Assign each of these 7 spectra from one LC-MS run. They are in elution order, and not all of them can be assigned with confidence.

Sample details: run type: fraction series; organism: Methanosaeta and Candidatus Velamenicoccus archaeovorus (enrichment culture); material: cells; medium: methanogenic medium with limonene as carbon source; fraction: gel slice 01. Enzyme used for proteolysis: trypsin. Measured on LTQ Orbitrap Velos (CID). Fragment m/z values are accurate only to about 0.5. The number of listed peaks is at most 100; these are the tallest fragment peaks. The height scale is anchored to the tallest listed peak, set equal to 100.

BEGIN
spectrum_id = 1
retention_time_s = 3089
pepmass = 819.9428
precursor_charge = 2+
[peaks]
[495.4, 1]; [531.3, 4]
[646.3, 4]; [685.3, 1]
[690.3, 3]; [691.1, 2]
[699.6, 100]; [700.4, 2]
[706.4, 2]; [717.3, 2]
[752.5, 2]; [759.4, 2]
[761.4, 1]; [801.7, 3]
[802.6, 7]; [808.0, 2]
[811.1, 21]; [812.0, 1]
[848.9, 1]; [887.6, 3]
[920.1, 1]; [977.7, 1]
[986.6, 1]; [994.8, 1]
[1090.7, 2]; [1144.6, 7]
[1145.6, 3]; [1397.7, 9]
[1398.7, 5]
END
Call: QIPGVGTVQLN(deam)GGLER
Confidence: 85%
Fragment matches: 531.3 is y5+, 646.3 is y6+, 759.4 is y7+, 887.6 is y8+, 1144.6 is y11+, 1397.7 is y14+, 699.6 is y14++, 752.5 is b8+, 1090.7 is b11-H2O+, 811.1 is precursor-H2O++, 1145.6 is y11+ isotope, 1398.7 is y14+ isotope

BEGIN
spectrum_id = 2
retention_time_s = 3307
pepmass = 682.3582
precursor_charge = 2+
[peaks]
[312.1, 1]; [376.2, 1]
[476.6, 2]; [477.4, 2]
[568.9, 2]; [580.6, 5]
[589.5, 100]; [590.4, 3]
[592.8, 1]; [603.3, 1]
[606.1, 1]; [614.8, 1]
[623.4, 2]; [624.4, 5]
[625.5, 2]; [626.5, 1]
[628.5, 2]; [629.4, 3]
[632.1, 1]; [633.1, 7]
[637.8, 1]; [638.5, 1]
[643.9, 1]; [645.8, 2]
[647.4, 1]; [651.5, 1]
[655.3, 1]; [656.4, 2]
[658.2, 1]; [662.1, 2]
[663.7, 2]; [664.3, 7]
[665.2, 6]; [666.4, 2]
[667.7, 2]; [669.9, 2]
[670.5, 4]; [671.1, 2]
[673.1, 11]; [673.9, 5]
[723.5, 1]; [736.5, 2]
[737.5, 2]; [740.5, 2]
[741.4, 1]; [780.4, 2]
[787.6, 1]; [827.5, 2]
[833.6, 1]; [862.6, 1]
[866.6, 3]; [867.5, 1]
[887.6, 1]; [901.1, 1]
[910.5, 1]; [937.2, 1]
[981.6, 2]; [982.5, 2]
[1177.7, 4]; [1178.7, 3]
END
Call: VSPVN(deam)EIFTGTAK
Confidence: 95%
Fragment matches: 624.4 is y6+, 866.6 is y8+, 981.6 is y9+, 1177.7 is y11+, 589.5 is y11++, 633.1 is y12++, 580.6 is y11-H2O++, 673.1 is precursor-H2O++, 625.5 is y6+ isotope, 867.5 is y8+ isotope, 1178.7 is y11+ isotope

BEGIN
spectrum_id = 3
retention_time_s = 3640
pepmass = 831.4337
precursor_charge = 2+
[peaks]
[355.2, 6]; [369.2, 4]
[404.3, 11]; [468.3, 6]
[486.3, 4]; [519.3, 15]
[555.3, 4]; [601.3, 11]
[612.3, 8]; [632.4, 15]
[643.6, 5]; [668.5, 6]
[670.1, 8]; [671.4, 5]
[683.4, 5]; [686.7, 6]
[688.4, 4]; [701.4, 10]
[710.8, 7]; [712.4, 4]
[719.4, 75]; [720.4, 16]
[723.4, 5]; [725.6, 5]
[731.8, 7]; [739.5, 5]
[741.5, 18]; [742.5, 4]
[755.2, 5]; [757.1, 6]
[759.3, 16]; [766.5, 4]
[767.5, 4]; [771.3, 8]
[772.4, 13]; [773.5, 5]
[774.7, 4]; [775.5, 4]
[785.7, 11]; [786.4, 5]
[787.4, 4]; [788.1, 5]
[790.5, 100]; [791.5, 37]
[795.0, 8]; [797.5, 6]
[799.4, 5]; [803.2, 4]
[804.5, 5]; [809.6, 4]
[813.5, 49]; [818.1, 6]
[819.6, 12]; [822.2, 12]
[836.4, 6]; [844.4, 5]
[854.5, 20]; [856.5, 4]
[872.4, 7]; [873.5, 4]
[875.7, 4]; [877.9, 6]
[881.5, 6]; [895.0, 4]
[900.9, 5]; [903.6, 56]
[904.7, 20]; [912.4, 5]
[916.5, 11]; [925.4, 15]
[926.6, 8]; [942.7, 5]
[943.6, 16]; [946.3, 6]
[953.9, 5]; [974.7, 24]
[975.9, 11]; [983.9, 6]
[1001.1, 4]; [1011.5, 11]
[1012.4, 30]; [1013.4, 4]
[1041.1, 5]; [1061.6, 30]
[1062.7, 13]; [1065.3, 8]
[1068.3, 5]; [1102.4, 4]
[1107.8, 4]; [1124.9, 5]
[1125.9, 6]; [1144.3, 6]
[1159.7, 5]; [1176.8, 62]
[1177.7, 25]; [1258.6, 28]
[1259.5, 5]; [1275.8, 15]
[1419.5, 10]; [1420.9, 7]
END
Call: LEGSVDSAIASLN(deam)GSIK
Confidence: 98%
Fragment matches: 404.3 is y4+, 519.3 is y5+, 632.4 is y6+, 719.4 is y7+, 790.5 is y8+, 903.6 is y9+, 974.7 is y10+, 1061.6 is y11+, 1176.8 is y12+, 1275.8 is y13+, 486.3 is b5+, 601.3 is b6+, 688.4 is b7+, 759.3 is b8+, 872.4 is b9+, 943.6 is b10+, 1258.6 is b13+, 772.4 is y8-H2O+, 1159.7 is y12-NH3+, 369.2 is b4-H2O+, 468.3 is b5-H2O+, 741.5 is b8-H2O+, 854.5 is b9-H2O+, 925.4 is b10-H2O+, 1012.4 is b11-H2O+, 701.4 is y7-H2O+ or y15-H2O++, 720.4 is y7+ isotope, 742.5 is b8-H2O+ isotope, 791.5 is y8+ isotope, 873.5 is b9+ isotope, 904.7 is y9+ isotope, 926.6 is b10-H2O+ isotope, 975.9 is y10+ isotope, 1013.4 is b11-H2O+ isotope, 1062.7 is y11+ isotope, 1177.7 is y12+ isotope, 1259.5 is b13+ isotope

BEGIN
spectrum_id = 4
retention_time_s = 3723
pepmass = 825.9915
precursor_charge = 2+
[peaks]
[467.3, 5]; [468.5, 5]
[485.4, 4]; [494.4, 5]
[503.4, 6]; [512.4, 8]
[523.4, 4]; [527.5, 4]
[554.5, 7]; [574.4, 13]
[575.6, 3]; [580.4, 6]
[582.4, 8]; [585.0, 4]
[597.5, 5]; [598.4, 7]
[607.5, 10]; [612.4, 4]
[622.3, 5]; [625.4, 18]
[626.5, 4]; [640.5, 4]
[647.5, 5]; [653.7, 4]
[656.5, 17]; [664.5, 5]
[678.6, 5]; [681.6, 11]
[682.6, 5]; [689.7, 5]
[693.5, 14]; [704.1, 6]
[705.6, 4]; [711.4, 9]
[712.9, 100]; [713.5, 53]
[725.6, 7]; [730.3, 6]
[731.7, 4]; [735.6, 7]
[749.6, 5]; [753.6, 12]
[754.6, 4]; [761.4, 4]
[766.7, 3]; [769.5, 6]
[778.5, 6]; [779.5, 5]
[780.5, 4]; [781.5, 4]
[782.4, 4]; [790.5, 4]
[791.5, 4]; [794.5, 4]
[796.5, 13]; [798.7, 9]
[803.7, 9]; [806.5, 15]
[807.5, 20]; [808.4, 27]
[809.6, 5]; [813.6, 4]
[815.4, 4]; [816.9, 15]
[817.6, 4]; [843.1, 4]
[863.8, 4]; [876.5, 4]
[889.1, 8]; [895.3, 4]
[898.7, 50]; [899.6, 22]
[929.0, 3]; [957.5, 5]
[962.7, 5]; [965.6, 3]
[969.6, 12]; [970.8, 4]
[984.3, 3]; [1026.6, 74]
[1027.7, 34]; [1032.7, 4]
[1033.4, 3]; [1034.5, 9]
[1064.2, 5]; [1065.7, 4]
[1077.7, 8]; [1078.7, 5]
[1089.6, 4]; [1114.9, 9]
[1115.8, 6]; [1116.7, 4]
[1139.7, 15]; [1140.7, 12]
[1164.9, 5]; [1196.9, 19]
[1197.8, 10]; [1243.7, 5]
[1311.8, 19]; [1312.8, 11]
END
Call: ILLN(deam)GLGAAPGVASGIVK
Confidence: 98%
Fragment matches: 503.4 is y5+, 574.4 is y6+, 898.7 is y10+, 969.6 is y11+, 1026.6 is y12+, 1139.7 is y13+, 1196.9 is y14+, 1311.8 is y15+, 712.9 is y16++, 512.4 is b5+, 625.4 is b6+, 753.6 is b8+, 1077.7 is b12+, 494.4 is b5-H2O+, 607.5 is b6-H2O+, 664.5 is b7-H2O+, 735.6 is b8-H2O+, 806.5 is b9-H2O+, 807.5 is b9-NH3+, 597.5 is a6+, 725.6 is a8+, 796.5 is a9+, 656.5 is y15++ or y7-NH3+, 816.9 is precursor-H2O++, 575.6 is y6+ isotope, 626.5 is b6+ isotope, 754.6 is b8+ isotope, 899.6 is y10+ isotope, 970.8 is y11+ isotope, 1027.7 is y12+ isotope, 1078.7 is b12+ isotope, 1140.7 is y13+ isotope, 1197.8 is y14+ isotope, 1312.8 is y15+ isotope

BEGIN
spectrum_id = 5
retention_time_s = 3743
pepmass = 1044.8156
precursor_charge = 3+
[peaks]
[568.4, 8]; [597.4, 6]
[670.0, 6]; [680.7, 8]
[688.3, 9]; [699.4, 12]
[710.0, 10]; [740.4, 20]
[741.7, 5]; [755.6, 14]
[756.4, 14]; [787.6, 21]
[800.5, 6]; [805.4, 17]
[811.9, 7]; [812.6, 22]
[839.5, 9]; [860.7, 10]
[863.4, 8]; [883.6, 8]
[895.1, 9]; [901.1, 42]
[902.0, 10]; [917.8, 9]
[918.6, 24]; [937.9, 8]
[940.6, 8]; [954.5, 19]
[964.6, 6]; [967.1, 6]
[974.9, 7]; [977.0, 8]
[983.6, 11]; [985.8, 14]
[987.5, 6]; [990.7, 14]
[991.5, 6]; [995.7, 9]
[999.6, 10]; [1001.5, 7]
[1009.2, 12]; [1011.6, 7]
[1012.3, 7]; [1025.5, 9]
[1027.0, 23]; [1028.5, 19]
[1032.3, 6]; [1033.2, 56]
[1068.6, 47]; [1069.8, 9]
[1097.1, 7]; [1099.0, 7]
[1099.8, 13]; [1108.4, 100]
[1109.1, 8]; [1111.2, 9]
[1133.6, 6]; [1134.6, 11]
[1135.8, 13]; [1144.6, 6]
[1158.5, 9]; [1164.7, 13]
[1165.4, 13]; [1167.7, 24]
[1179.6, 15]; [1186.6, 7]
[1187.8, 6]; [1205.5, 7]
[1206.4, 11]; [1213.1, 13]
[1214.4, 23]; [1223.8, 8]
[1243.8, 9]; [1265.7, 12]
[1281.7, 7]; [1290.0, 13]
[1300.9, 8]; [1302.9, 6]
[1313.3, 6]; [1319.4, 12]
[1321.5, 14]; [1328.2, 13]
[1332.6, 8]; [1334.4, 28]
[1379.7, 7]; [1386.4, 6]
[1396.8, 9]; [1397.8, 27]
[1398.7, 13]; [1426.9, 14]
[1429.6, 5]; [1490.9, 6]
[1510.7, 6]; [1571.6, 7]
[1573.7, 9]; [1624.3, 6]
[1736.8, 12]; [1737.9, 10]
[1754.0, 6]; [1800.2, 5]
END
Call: TYPESQVLSEM(ox)DNLLN(deam)NVGGDVTATYER
Confidence: 45%
Other possibilities: TYPESQVLSEM(ox)DNLLNN(deam)VGGDVTATYER - 30%; TYPESQVLSEM(ox)DN(deam)LLNNVGGDVTATYER - 20%
Positional isomers that this scan does not fully resolve.
Fragment matches under the best match: 568.4 is y4+, 740.4 is y6+, 839.5 is y7+, 954.5 is y8+, 1011.6 is y9+, 1068.6 is y10+, 1167.7 is y11+, 755.6 is y14++, 1108.4 is y20++, 1164.7 is y21++, 1214.4 is y22++, 1386.4 is y25++, 805.4 is b7+, 918.6 is b8+, 1134.6 is b10+, 1510.7 is b13+, 983.6 is b17++, 1033.2 is b18++, 688.3 is b6-H2O+, 1396.8 is y13+ or b12+, 1736.8 is y16+ or b15+, 1069.8 is y10+ isotope

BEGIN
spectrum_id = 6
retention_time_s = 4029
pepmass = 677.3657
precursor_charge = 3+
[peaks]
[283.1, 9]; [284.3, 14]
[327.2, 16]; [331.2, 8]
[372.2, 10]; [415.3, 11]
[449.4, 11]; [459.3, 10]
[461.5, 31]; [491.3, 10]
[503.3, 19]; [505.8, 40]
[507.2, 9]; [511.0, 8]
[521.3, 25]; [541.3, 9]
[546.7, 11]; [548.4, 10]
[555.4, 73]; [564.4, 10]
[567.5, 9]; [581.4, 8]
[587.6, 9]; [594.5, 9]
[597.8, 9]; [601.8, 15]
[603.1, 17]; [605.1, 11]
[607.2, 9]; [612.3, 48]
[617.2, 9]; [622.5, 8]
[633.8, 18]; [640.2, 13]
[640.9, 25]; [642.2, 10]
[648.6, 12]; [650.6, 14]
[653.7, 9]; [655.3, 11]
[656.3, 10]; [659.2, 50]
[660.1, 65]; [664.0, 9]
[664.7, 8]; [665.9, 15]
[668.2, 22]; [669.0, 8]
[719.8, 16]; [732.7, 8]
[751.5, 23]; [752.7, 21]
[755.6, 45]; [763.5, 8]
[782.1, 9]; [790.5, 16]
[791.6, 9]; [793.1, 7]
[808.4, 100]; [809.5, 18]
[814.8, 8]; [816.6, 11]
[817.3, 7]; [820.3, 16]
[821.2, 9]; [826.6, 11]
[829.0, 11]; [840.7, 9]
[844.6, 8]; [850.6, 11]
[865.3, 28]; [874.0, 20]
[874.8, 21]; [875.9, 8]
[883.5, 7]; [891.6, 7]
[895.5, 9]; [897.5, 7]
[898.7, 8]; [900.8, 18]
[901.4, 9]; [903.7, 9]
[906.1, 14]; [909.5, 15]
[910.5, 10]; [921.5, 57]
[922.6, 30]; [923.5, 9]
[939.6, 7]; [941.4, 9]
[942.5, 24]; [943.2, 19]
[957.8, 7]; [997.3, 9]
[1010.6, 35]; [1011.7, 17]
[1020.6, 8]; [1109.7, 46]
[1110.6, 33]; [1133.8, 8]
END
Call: VLAPN(deam)GTENLVIGETFNIK
Confidence: 65%
Other possibilities: VLAPNGTEN(deam)LVIGETFNIK - 35%
Positional isomers that this scan does not fully resolve.
Fragment matches under the best match: 521.3 is y4+, 622.5 is y5+, 751.5 is y6+, 808.4 is y7+, 921.5 is y8+, 461.5 is y8++, 1020.6 is y9+, 511.0 is y9++, 1133.8 is y10+, 567.5 is y10++, 874.0 is y16++, 909.5 is y17++, 284.3 is b3+, 897.5 is b9+, 449.4 is b9++, 1010.6 is b10+, 505.8 is b10++, 1109.7 is b11+, 555.4 is b11++, 612.3 is b12++, 755.6 is b15++, 829.0 is b16++, 942.5 is b18++, 790.5 is y7-H2O+, 791.6 is y7-H2O+ isotope, 809.5 is y7+ isotope, 922.6 is y8+ isotope, 1011.7 is b10+ isotope, 1110.6 is b11+ isotope

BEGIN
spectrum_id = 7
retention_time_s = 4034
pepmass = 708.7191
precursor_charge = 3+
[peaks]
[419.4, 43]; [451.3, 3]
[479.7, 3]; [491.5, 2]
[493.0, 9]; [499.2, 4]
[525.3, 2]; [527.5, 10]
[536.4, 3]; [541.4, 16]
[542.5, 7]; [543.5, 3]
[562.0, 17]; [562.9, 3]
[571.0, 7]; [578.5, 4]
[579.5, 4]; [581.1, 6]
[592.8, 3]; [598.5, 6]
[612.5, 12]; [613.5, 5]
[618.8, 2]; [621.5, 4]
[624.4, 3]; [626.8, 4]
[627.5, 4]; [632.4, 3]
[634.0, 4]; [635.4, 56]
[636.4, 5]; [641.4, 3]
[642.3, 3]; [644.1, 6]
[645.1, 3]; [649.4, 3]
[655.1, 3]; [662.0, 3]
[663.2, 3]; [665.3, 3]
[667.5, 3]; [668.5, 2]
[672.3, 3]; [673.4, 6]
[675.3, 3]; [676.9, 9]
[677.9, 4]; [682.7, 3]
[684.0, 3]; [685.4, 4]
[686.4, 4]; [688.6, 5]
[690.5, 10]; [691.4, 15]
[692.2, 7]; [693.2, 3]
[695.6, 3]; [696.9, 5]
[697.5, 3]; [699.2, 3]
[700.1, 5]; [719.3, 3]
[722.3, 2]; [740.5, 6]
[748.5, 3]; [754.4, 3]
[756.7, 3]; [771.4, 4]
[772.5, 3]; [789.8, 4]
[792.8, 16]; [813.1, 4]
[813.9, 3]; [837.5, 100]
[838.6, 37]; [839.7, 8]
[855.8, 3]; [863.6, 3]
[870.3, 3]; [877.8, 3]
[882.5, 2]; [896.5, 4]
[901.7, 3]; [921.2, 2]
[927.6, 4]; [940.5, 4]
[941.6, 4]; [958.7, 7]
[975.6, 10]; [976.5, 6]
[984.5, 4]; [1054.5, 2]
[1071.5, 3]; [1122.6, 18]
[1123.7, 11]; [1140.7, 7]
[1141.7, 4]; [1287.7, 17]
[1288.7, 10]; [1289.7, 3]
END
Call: NN(deam)GLVVSSPALSFPQAPVGIR
Confidence: 80%
Other possibilities: N(deam)NGLVVSSPALSFPQAPVGIR - 15%
Positional isomers that this scan does not fully resolve.
Fragment matches under the best match: 541.4 is y5+, 612.5 is y6+, 740.5 is y7+, 837.5 is y8+, 419.4 is y8++, 493.0 is y9++, 676.9 is y13++, 598.5 is b6+, 685.4 is b7+, 940.5 is b10+, 1140.7 is b12+, 1287.7 is b13+, 792.8 is b16++, 975.6 is b20++, 1122.6 is b12-H2O+, 562.0 is b12-H2O++, 635.4 is b13-H2O++, 527.5 is b11++ or y10-H2O++, 542.5 is y5+ isotope, 613.5 is y6+ isotope, 838.6 is y8+ isotope, 1123.7 is b12-H2O+ isotope, 1141.7 is b12+ isotope, 1288.7 is b13+ isotope